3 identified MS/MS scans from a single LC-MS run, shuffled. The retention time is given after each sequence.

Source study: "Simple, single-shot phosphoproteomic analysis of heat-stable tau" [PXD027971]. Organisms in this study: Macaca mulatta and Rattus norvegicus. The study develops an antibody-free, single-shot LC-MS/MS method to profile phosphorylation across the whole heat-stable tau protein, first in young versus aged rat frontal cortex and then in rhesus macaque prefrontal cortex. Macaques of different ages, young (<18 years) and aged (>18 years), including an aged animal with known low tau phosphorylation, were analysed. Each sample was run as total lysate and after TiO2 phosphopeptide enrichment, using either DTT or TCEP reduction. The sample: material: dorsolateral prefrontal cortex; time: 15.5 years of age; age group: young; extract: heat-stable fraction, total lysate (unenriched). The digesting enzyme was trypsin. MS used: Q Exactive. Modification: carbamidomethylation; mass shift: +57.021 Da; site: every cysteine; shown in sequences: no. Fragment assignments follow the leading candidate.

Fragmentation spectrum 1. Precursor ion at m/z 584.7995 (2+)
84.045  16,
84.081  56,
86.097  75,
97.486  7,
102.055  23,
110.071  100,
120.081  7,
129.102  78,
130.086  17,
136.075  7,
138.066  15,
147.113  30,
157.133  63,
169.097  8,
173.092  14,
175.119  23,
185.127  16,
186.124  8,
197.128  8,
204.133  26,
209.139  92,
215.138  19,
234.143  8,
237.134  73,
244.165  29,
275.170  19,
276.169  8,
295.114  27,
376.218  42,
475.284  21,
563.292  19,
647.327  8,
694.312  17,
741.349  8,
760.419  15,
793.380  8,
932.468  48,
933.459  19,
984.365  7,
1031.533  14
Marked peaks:
m/z 84.081: K-17 immonium
m/z 86.097: L/I immonium
m/z 110.071: H immonium
m/z 129.102: y1-18
m/z 130.086: y1-17
m/z 147.113: y1
m/z 173.092: internal TA
m/z 186.124: y2-18
m/z 204.133: y2
m/z 209.139: a2
m/z 237.134: b2
m/z 275.170: y3
m/z 376.218: y4
m/z 475.284: y5
m/z 647.327: y7
m/z 694.312: b7
m/z 760.419: y8
m/z 793.380: b8
m/z 932.468: y10
m/z 1031.533: y11
Peptide candidates:
  HVGDLGN(+0.98)VTAGK 0.98
Recorded at 54.7 min

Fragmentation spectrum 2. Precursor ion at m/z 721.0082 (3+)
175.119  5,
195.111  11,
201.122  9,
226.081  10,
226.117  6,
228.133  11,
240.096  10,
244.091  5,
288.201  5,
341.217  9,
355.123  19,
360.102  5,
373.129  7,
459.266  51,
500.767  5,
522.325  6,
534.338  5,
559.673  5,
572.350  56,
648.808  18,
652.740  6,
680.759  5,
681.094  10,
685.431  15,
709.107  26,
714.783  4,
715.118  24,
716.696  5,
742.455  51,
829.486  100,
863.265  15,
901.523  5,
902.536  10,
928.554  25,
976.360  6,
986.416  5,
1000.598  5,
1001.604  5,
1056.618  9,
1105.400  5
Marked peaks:
m/z 175.119: y1
m/z 226.081: b2-18
m/z 228.133: internal QV
m/z 244.091: b2
m/z 288.201: y2
m/z 341.217: internal GIIG
m/z 355.123: b3-18
m/z 360.102: internal DEN(+0.98)
m/z 373.129: b3
m/z 459.266: y4
m/z 572.350: y5
m/z 685.431: y6
m/z 742.455: y7
m/z 829.486: y8
m/z 863.265: b7
m/z 928.554: y9
m/z 976.360: b8
m/z 1056.618: y10
m/z 1105.400: b9
Peptide candidates:
  ENEMDEN(+0.98)LEQVSGIIGNLR 0.95
Recorded at 160.1 min

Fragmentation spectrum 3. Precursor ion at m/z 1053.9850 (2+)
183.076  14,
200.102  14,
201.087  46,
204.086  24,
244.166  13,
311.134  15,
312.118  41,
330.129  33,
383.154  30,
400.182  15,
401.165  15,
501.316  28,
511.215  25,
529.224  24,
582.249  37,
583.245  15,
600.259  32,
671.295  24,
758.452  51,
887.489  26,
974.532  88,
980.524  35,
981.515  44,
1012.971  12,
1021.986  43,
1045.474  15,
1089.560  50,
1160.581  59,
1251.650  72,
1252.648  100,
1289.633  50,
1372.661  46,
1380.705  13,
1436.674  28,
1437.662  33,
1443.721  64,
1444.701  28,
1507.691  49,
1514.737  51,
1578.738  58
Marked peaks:
m/z 183.076: b2-18
m/z 200.102: internal AQ
m/z 201.087: b2
m/z 244.166: y2
m/z 312.118: b3-18
m/z 330.129: b3
m/z 383.154: b4-18
m/z 400.182: internal AEAQ
m/z 401.165: b4
m/z 501.316: y4
m/z 511.215: b5-18
m/z 529.224: b5
m/z 582.249: b6-18
m/z 583.245: b6-17
m/z 600.259: b6
m/z 671.295: b7
m/z 758.452: y7
m/z 887.489: y8
m/z 974.532: y9
m/z 1021.986: precursor-64^2+
m/z 1045.474: precursor-17^2+
m/z 1089.560: y10
m/z 1160.581: y11
m/z 1289.633: y12
m/z 1372.661: y13-64
m/z 1436.674: y13
m/z 1507.691: y14
m/z 1514.737: y15-64
m/z 1578.738: y15
Peptide candidates:
  EAEAQAAM(+15.99)EAN(+0.98)SEGSLTRPK 0.99
Recorded at 62.9 min